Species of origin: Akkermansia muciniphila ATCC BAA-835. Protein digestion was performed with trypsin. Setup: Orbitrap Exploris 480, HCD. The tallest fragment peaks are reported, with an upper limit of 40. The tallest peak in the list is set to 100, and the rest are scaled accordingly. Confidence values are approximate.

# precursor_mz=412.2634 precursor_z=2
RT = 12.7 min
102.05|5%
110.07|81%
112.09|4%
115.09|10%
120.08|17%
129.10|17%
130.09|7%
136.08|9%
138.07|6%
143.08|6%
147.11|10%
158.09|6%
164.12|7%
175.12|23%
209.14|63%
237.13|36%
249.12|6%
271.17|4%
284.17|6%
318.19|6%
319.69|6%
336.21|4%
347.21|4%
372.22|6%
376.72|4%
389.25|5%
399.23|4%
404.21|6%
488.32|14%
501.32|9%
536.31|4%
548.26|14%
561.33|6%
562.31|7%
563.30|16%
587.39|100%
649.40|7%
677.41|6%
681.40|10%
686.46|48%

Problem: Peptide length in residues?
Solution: Residue count: 7.

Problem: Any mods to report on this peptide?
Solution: None.

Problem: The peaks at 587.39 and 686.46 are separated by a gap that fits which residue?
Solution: They sit 99.07 apart, and that matches valine (V) (residue mass 99.07).

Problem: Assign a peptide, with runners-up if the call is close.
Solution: HVVVTLR [near certain]

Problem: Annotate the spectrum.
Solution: imm(H) = 110.07, imm(R-17) = 112.09, y1-17 = 158.09, y1 = 175.12, a2 = 209.14, b2 = 237.13, y2-17 = 271.17, b3-18 = 318.19, b3 = 336.21, y3-17 = 372.22, y3 = 389.25, y4 = 488.32, y5 = 587.39, b6 = 649.40, y6 = 686.46

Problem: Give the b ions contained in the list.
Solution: b2, b3 and b6.

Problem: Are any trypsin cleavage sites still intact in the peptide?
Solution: There are none.